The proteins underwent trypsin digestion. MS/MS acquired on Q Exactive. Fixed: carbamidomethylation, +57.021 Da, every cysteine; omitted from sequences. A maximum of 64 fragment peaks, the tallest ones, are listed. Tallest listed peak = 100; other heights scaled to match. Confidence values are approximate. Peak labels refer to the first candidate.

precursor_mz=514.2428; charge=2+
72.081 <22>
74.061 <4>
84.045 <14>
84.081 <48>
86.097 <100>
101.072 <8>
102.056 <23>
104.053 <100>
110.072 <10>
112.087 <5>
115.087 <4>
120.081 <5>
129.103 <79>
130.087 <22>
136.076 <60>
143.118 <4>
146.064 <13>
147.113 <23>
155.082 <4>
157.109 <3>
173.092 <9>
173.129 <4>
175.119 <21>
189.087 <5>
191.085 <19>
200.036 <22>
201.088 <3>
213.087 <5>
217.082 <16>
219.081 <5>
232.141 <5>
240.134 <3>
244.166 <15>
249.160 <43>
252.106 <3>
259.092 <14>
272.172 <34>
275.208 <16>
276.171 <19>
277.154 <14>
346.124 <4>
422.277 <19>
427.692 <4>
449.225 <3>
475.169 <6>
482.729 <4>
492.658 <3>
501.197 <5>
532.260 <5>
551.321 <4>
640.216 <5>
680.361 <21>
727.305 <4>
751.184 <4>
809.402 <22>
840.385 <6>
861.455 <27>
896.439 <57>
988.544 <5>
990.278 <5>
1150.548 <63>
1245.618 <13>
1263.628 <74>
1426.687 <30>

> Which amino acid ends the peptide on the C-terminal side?
Residue: lysine (K).

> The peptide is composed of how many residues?
8 residues long.

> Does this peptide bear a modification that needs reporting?
No, nothing to report.

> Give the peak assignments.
{"E-H2O immonium": 84.045, "K-NH3 immonium": 84.081, "E immonium": 102.056, "M immonium": 104.053, "F immonium": 120.081, "y1-H2O": 129.103, "y1-NH3": 130.087, "y1": 147.113, "a2": 191.085, "b2": 219.081, "y2": 275.208, "SEE internal": 346.124, "y3": 422.277, "SEEE internal": 475.169, "y4": 551.321, "y5": 680.361, "y6": 809.402, "y7": 896.439}

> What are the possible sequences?
1. MSEEEFKK (prob. 0.99)